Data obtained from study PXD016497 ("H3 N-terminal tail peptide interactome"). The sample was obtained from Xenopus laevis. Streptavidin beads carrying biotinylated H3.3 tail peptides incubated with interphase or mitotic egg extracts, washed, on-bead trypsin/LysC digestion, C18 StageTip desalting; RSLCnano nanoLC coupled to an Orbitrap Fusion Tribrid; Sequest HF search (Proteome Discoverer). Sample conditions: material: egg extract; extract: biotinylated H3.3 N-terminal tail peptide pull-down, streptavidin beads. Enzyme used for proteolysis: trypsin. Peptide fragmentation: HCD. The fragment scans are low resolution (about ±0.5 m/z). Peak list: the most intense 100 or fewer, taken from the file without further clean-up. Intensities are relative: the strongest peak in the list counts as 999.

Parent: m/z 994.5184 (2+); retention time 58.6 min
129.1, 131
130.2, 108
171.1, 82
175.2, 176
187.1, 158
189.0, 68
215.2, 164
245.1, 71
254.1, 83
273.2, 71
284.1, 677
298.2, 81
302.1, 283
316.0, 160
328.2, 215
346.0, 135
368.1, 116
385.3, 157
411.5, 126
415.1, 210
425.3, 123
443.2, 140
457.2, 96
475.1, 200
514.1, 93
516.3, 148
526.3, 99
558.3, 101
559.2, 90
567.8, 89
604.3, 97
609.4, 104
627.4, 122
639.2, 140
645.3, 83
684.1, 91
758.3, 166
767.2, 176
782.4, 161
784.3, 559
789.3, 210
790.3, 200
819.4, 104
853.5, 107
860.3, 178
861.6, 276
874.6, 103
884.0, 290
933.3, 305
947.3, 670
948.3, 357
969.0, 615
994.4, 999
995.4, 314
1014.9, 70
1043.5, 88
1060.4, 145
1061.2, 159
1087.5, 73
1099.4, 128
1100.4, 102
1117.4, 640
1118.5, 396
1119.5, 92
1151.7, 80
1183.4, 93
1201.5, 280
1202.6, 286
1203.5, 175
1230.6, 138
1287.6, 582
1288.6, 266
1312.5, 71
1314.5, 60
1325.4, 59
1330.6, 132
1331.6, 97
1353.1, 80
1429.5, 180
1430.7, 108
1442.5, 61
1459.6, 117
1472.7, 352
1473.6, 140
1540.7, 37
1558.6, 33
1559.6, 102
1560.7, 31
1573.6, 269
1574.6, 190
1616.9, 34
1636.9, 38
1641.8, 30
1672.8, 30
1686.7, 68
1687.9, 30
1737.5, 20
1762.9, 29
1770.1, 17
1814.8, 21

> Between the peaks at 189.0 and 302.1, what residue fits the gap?
Spacing 113.1 -> leucine or isoleucine (L/I), residue mass 113.1.

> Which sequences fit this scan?
STLITGQGLGISAGQEEAQK [0.99]

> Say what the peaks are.
284.1 -> b3-H2O, 947.3 -> y9, 1117.4 -> y11, 1287.6 -> y13, 1118.5 -> y11 iso1, 948.3 -> y9 iso1, 1472.7 -> y15, 302.1 -> b3, 1573.6 -> y16, 1288.6 -> y13 iso1, 328.2 -> y3-H2O, 415.1 -> b4, 789.3 -> y7, 475.1 -> y4, 1574.6 -> y16 iso1, 860.3 -> y8, 758.3 -> b8, 516.3 -> b5, 1060.4 -> y10, 1473.6 -> y15 iso1, 1230.6 -> y12, 346.0 -> y3, 1099.4 -> y11-H2O, 604.3 -> y5, 457.2 -> y4-H2O, 189.0 -> b2, 1686.7 -> y17, 1687.9 -> y17 iso1

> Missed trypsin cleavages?
It has none.

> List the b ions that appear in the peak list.
b2, b3, b4, b5 and b8.